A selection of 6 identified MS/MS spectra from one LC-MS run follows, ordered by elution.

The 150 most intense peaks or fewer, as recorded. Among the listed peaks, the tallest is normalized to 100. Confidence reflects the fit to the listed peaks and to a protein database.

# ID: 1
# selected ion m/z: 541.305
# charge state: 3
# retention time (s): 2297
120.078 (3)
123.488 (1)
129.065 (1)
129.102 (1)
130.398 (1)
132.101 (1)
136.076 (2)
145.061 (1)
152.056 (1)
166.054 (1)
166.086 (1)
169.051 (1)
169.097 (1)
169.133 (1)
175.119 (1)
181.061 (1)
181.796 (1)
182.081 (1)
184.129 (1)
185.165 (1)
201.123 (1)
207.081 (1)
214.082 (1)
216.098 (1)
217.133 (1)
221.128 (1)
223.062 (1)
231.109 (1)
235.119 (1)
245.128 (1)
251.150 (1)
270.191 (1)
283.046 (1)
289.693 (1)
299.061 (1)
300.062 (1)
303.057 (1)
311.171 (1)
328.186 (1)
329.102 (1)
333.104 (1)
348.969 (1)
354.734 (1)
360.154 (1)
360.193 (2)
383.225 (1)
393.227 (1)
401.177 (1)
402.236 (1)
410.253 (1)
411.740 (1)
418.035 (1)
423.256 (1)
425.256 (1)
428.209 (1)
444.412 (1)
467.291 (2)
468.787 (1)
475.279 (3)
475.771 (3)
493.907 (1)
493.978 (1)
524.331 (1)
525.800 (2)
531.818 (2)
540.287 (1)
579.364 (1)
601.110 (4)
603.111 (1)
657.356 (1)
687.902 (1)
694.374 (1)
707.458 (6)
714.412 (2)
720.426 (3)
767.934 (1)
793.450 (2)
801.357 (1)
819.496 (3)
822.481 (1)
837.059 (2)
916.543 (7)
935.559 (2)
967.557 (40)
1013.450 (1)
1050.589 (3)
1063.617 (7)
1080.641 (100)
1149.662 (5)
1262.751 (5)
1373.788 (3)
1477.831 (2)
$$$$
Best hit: SGSQIVDIDKRKYL
Confidence in the match: 0.90
Taxon: Homo sapiens
Residues whose order the peaks leave open: S3-Q4, K12-Y13
Marked peaks:
132.101	y1
136.076	Y immonium
145.061	b2
214.082	b3-H2O
360.154	b4
411.740	y6++
423.256	y3
525.800	y8++
579.364	y4
707.458	y5
767.934	y13++
822.481	y6
935.559	y7
1050.589	y8
1149.662	y9
1262.751	y10
1373.788	y11-NH3
1477.831	y12

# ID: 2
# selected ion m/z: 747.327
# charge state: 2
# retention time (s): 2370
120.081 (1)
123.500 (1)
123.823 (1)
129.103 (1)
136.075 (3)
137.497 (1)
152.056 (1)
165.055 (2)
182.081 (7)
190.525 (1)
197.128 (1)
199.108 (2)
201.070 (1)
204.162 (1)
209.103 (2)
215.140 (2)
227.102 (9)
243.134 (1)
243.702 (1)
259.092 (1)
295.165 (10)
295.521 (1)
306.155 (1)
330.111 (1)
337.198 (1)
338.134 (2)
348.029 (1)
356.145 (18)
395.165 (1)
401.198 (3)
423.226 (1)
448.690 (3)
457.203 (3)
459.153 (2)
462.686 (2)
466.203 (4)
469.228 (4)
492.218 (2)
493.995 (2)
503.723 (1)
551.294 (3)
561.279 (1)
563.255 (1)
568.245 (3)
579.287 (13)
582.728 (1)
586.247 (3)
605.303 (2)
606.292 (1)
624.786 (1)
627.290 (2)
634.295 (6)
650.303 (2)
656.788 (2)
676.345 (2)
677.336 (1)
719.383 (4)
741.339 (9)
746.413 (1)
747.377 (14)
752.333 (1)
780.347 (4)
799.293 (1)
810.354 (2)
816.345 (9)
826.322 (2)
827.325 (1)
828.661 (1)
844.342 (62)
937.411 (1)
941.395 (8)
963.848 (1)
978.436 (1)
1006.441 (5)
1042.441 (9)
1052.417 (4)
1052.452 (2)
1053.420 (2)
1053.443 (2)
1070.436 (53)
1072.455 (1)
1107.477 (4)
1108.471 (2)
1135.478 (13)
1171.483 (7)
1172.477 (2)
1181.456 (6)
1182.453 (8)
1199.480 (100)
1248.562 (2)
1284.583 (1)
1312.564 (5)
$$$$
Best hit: M(ox)PRPENCPEELY
Confidence in the match: 0.99
Taxon: Homo sapiens
Residues whose order the peaks leave open: M1-R3, P4-E5
Marked peaks:
136.075	Y immonium
182.081	y1
199.108	internal PE-CO
201.070	internal CP
215.140	internal EL-CO
227.102	internal PE
243.134	internal EL
259.092	internal EE
295.165	y2
330.111	internal CPE
337.198	b3-CH4SO
338.134	internal PEE-H2O
356.145	internal PEE
401.198	b3
459.153	internal CPEE
462.686	b8-NH3++
469.228	internal PEEL
627.290	b5
650.303	y5
656.788	b11++
677.336	b6-CH4SO
741.339	b6
780.347	b7-CH4SO
816.345	a7
844.342	b7
941.395	b8
1006.441	b9-CH4SO
1042.441	a9
1070.436	b9
1135.478	b10-CH4SO
1171.483	a10
1172.477	a10 isotope
1182.453	b10-NH3
1199.480	b10
1248.562	b11-CH4SO
1312.564	b11

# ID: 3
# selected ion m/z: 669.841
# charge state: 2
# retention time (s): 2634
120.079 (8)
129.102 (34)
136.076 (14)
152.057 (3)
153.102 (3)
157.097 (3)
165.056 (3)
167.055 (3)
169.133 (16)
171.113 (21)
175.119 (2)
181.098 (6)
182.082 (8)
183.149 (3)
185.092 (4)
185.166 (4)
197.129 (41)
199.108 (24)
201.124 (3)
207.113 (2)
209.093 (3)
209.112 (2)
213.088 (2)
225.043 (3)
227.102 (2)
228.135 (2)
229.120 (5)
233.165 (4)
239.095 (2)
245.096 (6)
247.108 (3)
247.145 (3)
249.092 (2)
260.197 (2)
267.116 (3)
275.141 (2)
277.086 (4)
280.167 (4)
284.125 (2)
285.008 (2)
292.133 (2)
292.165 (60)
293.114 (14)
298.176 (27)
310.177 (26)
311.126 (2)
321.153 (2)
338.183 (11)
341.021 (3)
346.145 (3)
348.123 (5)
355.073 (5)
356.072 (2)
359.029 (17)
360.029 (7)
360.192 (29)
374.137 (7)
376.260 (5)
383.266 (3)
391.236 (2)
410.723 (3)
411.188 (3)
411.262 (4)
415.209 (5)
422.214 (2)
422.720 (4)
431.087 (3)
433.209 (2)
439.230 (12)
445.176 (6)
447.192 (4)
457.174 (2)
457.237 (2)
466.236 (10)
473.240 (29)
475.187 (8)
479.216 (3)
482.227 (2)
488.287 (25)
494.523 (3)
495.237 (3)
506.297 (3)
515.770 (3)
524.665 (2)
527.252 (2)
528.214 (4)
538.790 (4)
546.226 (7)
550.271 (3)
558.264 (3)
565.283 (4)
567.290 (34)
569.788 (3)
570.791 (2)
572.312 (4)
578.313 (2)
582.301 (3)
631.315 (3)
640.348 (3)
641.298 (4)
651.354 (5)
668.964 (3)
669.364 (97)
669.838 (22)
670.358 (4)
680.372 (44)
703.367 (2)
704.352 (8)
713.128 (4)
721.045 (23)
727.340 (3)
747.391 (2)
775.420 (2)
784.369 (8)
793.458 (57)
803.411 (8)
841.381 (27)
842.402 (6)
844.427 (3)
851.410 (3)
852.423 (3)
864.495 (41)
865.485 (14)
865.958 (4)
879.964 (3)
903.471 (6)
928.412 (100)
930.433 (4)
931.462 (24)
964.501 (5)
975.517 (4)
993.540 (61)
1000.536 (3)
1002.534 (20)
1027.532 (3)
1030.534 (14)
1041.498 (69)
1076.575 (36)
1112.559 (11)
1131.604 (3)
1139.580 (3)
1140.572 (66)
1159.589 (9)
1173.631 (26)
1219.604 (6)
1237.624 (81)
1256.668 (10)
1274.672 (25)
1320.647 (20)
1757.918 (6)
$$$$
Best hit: TPM(ox)EALLQTRY
Confidence in the match: 0.99
Taxon: Homo sapiens
Residues whose order the peaks leave open: none
Marked peaks:
136.076	Y immonium
171.113	a2
181.098	b2-H2O
182.082	y1
199.108	b2
321.153	y2-NH3
338.183	y2
346.145	b3
348.123	internal M(ox)EA
374.137	internal PM(ox)E
411.188	b4-CH4SO
439.230	y3
445.176	internal PM(ox)EA
447.192	a4
457.174	b4-H2O
475.187	b4
482.227	b5-CH4SO
528.214	b5-H2O
546.226	b5
558.264	internal PM(ox)EAL
567.290	y4
641.298	b6-H2O
669.838	precursor++
680.372	y5
793.458	y6
864.495	y7
993.540	y8
1076.575	y9-CH4SO
1139.580	b10-H2O
1140.572	y9
1173.631	y10-CH4SO
1237.624	y10

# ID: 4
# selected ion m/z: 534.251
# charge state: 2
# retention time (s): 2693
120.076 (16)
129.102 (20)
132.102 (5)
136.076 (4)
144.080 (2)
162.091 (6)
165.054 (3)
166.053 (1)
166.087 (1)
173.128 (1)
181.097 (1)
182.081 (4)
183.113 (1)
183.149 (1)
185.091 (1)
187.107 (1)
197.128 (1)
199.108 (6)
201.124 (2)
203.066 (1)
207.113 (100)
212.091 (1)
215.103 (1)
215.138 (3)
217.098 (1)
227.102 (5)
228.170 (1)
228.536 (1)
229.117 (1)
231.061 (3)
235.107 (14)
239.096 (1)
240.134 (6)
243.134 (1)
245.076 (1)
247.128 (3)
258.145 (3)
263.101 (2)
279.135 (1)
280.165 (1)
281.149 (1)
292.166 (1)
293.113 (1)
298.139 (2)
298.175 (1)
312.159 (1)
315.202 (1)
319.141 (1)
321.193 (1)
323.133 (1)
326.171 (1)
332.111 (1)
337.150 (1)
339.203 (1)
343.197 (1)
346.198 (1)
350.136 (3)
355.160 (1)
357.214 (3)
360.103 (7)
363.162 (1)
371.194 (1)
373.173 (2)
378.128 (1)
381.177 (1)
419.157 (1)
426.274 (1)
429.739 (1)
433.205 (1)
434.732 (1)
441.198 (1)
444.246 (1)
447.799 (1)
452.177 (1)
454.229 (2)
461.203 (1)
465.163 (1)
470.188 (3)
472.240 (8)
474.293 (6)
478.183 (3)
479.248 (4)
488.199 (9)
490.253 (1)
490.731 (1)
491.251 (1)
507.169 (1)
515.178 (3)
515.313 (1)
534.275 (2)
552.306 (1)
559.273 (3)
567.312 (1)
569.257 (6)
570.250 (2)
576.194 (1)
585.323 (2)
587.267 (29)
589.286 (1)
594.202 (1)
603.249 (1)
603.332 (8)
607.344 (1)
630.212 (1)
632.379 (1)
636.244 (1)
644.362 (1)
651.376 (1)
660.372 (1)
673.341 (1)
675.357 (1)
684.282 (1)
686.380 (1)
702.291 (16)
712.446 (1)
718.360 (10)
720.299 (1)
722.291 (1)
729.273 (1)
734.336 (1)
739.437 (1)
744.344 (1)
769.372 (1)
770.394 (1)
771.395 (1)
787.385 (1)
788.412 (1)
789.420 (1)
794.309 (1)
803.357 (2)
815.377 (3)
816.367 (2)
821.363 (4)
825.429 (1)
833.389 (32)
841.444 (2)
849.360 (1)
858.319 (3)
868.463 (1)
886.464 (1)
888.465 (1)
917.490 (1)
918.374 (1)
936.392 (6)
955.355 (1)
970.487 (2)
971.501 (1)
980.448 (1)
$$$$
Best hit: SFDDEKVDL
Confidence in the match: 0.99
Taxon: Homo sapiens
Residues whose order the peaks leave open: none
Marked peaks:
132.102	y1
187.107	internal VD-CO
203.066	internal DD-CO
207.113	a2
215.103	internal VD
217.098	b2-H2O
228.170	internal KV
229.117	y2-H2O
231.061	internal DD
235.107	b2
240.134	internal EK-H2O
245.076	internal DE
247.128	y2
258.145	internal EK
263.101	internal FD
339.203	internal EKV-H2O
343.197	internal KVD
346.198	y3
350.136	b3
355.160	internal DEK-H2O
357.214	internal EKV
360.103	internal DDE
373.173	internal DEK
378.128	internal FDD
465.163	b4
472.240	internal DEKV
474.293	y4
488.199	internal DDEK
490.731	y8++
507.169	internal FDDE
576.194	b5-H2O
585.323	y5-H2O
594.202	b5
603.332	y5
718.360	y6
722.291	b6
803.357	b7-H2O
815.377	y7-H2O
816.367	y7-NH3
821.363	b7
833.389	y7
918.374	b8-H2O
936.392	b8
980.448	y8

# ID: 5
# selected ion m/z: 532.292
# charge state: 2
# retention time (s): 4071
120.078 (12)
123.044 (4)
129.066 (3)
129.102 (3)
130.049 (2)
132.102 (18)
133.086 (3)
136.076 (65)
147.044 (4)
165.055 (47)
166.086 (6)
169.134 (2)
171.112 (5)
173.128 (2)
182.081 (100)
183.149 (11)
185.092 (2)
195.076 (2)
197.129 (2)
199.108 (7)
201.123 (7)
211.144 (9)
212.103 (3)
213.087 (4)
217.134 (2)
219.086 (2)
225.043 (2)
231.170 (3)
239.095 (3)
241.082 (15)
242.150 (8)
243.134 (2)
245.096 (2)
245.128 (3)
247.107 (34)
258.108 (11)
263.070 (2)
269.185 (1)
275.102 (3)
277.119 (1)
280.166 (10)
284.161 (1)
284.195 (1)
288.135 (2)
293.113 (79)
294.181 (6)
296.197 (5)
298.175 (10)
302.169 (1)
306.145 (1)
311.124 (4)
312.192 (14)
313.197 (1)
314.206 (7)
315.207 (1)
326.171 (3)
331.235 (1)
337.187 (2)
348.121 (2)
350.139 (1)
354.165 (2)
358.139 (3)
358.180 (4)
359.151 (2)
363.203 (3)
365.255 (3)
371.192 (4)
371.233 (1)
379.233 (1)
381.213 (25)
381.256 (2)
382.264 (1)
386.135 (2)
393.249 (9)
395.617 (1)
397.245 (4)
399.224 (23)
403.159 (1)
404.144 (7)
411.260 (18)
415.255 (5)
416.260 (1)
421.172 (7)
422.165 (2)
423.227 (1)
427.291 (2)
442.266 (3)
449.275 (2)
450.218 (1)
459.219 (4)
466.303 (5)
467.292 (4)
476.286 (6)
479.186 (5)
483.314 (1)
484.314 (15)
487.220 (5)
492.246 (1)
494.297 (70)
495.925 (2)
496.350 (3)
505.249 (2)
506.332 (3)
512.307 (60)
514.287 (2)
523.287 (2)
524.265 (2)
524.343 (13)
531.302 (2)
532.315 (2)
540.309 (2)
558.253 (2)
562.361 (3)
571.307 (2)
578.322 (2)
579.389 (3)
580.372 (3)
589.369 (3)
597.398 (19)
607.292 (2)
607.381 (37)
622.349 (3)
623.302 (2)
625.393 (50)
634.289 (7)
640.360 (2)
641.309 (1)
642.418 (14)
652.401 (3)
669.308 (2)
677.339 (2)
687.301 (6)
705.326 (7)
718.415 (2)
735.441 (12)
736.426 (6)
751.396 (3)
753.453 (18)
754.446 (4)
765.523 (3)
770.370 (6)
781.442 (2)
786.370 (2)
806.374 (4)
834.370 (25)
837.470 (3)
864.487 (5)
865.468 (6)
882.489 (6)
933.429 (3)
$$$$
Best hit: TPISLLQEY
Confidence in the match: 0.99
Taxon: Homo sapiens
Residues whose order the peaks leave open: T1-P2
Marked peaks:
136.076	Y immonium
171.112	a2
173.128	internal IS-CO
182.081	y1
183.149	internal PI-CO
199.108	b2
201.123	internal IS
211.144	internal PI
242.150	internal LQ
258.108	internal QE
280.166	internal PIS-H2O
284.195	a3
293.113	y2-H2O
294.181	b3-H2O
296.197	internal ISL-H2O
298.175	internal PIS
311.124	y2
312.192	b3
313.197	b3 isotope
314.206	internal ISL
315.207	internal ISL isotope
371.192	internal LQE
371.233	a4
381.213	b4-H2O
399.224	b4
411.260	internal PISL
421.172	y3-H2O
427.291	internal ISLL
442.266	internal SLLQ
484.314	a5
494.297	b5-H2O
512.307	b5
523.287	precursor-H2O++
524.343	internal PISLL
597.398	a6
607.381	b6-H2O
625.393	b6
652.401	internal PISLLQ
735.441	b7-H2O
736.426	b7-NH3
753.453	b7
864.487	b8-H2O
865.468	y7
882.489	b8

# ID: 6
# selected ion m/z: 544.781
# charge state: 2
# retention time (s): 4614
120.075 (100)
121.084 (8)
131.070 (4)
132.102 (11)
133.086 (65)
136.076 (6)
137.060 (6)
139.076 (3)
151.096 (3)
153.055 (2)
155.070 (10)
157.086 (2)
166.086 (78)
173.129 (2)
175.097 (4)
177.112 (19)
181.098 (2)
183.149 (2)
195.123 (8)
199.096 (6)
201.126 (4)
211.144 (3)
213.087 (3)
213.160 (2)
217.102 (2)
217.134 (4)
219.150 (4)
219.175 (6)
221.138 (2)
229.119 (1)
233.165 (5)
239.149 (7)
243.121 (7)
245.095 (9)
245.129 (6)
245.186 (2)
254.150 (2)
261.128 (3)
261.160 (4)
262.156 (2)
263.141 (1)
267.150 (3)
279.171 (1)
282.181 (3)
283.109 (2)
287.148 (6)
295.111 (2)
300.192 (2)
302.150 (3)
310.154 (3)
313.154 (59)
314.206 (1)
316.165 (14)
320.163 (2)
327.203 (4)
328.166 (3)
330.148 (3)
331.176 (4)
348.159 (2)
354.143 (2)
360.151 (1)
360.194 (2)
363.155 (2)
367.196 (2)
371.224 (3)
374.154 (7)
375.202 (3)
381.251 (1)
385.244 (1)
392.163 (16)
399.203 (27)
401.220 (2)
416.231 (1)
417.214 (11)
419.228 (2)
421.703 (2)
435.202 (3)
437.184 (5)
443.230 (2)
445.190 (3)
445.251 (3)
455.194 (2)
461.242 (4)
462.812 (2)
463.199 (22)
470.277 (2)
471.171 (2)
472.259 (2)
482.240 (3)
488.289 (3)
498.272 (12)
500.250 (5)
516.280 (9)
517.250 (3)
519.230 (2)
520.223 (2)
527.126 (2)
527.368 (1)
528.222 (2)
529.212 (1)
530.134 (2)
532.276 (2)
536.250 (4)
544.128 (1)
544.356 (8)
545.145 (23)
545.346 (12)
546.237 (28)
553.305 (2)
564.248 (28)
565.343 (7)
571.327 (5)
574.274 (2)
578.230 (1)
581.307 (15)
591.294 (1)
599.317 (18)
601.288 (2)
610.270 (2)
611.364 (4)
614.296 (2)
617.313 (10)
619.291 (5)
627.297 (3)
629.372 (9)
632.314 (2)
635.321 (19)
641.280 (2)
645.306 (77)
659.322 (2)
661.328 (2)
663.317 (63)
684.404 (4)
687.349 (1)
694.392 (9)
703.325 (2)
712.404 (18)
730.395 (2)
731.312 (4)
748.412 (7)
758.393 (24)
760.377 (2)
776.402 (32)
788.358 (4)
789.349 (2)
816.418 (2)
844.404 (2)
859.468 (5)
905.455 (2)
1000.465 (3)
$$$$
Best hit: M(ox)PFATVIFF
Confidence in the match: 0.99
Taxon: Homo sapiens
Residues whose order the peaks leave open: M1-P2
Marked peaks:
166.086	y1
181.098	b2-CH4SO
217.102	a2
245.095	b2
302.150	internal FAT-H2O
313.154	y2
314.206	internal TVI
316.165	internal PFA
320.163	internal FAT
328.166	b3-CH4SO
374.154	b3-H2O
385.244	internal ATVI
392.163	b3
399.203	b4-CH4SO
417.214	internal PFAT
419.228	internal FATV
445.190	b4-H2O
463.199	b4
500.250	b5-CH4SO
516.280	internal PFATV
536.250	a5
564.248	b5
599.317	b6-CH4SO
635.321	a6
645.306	b6-H2O
663.317	b6
712.404	b7-CH4SO
758.393	b7-H2O
776.402	b7
859.468	b8-CH4SO
905.455	b8-H2O

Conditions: The sample derives from Homo sapiens. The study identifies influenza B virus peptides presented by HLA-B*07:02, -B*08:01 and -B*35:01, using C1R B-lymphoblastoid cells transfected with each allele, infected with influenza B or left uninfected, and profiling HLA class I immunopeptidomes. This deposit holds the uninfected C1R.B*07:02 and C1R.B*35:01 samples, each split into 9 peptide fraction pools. Cryomilled cell lysis, HLA-I immunoaffinity purification with W6/32, acid elution, RP-HPLC fractionation pooled into 9 pools, iRT peptides spiked; DDA LC-MS/MS on Q Exactive Plus. Experimental condition: strain: C1R.B*35:01; material: B-lymphoblastoid cells; genotype: transfected with HLA-B*35:01; treatment: uninfected; extract: HLA class I peptides immunopurified with W6/32 antibody; fraction: pool 7. Measurement was carried out with no protease digestion.